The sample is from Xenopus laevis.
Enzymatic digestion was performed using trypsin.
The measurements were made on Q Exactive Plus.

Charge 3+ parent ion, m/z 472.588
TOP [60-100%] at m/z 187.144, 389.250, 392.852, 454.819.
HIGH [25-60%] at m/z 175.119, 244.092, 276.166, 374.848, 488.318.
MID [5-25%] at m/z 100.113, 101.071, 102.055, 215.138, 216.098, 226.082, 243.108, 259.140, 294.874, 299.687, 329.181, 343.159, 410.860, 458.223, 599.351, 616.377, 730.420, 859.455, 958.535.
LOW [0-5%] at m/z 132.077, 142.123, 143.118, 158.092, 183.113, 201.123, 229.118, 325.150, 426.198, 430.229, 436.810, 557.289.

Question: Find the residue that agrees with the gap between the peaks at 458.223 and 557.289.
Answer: The residue matching the gap of 99.066 is valine (V), residue mass 99.068.

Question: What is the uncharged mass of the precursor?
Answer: In daltons, 1414.742, from (m/z − 1.00728) × 3.

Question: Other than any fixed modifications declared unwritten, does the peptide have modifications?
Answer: The answer is no.

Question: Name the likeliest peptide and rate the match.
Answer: TINEVENQVLTR
Confidence: almost certain, 99%

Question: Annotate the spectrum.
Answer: 175.119 (y(1)), 276.166 (y(2)), 389.250 (y(3)), 488.318 (y(4)), 616.377 (y(5)), 730.420 (y(6)), 859.455 (y(7)), 958.535 (y(8)), 215.138 (b(2)), 329.181 (b(3)), 458.223 (b(4)), 557.289 (b(5)), 158.092 (y(1)-17), 259.140 (y(2)-17), 599.351 (y(5)-17), 299.687 (y(5)-18^2), 187.144 (a(2)), 430.229 (a(4)), 201.123 (int EV-28), 216.098 (int NE-28), 226.082 (int NE-18), 229.118 (int EV), 243.108 (int NQ), 244.092 (int NE), 325.150 (int NEV-18), 343.159 (int NEV), 101.071 (Imm-Q), 102.055 (Imm-E)

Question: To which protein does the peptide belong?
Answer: Uncharacterized protein LOC431885 isoform X1 (actn1.S, A0A8J0TMH9), residues 725 to 736; number of other genes with the same peptide: 4.

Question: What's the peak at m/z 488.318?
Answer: At m/z 488.318 the ion is y(4), which denotes the last 4 residues (VLTR), charge 1+.

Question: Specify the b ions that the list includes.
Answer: b2, b3, b4 and b5.